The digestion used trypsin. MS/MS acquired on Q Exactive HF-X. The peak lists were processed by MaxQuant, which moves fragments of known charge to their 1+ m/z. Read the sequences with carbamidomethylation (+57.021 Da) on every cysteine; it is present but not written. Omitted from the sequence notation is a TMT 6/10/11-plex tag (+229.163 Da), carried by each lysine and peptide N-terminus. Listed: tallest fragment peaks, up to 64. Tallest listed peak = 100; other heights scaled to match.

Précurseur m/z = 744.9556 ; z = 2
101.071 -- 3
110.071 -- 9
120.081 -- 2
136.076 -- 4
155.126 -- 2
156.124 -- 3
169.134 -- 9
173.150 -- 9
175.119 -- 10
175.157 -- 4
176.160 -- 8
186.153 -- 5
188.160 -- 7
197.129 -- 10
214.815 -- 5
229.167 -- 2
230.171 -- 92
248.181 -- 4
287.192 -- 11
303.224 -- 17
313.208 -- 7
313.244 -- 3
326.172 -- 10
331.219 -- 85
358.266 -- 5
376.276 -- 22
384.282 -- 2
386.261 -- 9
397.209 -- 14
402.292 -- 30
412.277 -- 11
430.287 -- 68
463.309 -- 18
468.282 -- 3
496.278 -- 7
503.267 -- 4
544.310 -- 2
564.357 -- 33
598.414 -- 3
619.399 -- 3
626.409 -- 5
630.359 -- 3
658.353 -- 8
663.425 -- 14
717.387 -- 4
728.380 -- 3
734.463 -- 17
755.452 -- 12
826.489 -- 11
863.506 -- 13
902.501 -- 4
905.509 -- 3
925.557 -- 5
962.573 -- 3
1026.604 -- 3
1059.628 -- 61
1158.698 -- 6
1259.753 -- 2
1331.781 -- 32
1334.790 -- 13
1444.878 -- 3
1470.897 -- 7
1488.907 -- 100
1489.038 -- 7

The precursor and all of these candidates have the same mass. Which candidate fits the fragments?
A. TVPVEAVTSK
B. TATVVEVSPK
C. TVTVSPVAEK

A: TVPVEAVTSK. How many b and y ions does each candidate match? 16 for A, 3 for B and 5 for C.

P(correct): 0.99
Peak identities:
376.276 y1
463.309 y2
564.357 y3
663.425 y4
734.463 y5
863.506 y6
962.573 y7
1059.628 y8
1158.698 y9
331.219 b1
430.287 b2
626.409 b4
755.452 b5
826.489 b6
925.557 b7
1026.604 b8
358.266 y1-H2O
412.277 b2-H2O
303.224 a1
402.292 a2
598.414 a4
1488.907 precursor
169.134 int. VP-CO
197.129 int. VP
326.172 int. PVE
397.209 int. PVEA
496.278 int. PVEAV
230.171 whole tag